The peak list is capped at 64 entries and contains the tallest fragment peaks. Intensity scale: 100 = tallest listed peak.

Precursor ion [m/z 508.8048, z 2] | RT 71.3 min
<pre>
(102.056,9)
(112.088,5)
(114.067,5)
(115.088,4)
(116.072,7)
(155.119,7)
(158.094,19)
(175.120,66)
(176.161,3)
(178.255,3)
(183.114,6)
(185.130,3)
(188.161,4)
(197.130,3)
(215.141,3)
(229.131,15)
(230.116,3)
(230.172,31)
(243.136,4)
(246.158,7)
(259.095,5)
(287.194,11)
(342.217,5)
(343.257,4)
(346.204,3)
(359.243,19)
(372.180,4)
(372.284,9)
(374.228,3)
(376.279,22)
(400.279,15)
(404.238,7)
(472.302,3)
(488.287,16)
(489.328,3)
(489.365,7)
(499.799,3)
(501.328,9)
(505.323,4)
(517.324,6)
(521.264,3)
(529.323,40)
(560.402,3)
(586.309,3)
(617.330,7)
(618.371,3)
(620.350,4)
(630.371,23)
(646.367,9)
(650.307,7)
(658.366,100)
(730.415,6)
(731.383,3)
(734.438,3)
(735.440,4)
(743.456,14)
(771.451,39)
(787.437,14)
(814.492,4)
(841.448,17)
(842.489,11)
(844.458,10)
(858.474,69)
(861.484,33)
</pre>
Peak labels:
- 175.120: y1
- 246.158: y2
- 359.243: y3
- 488.287: y4
- 617.330: y5
- 730.415: y6
- 287.194: b1
- 400.279: b2
- 529.323: b3
- 658.366: b4
- 771.451: b5
- 842.489: b6
- 158.094: y1-NH3
- 229.131: y2-NH3
- 342.217: y3-NH3
- 372.284: a2
- 501.328: a3
- 630.371: a4
- 743.456: a5
- 814.492: a6
- 499.799: precursor-H2O++
- 185.130: int LA
- 215.141: int LE-CO
- 243.136: int LE
- 259.095: int EE
- 372.180: int LEE
- 102.056: imm E
- 112.088: imm R-NH3
- 230.172: tag ion
Peptide call: [TMT6plex]-GLEELAR (high)
Mods: a TMT 6/10/11-plex tag on the N-terminus
Calculated mass: 1015.5865 Da
Cleavages seen: 6 of 6
Neutral mass: 1015.595 Da

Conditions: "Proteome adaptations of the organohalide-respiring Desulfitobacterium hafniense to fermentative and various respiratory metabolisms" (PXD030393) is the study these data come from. The biological source of the sample is Desulfitobacterium hafniense DCB-2. Conditions of this sample: strain: DCB-2; material: cells; extract: OFF-Gel peptide fraction; fraction: 01. Proteolytic enzyme: trypsin. Acquisition: HCD on Orbitrap Fusion Lumos.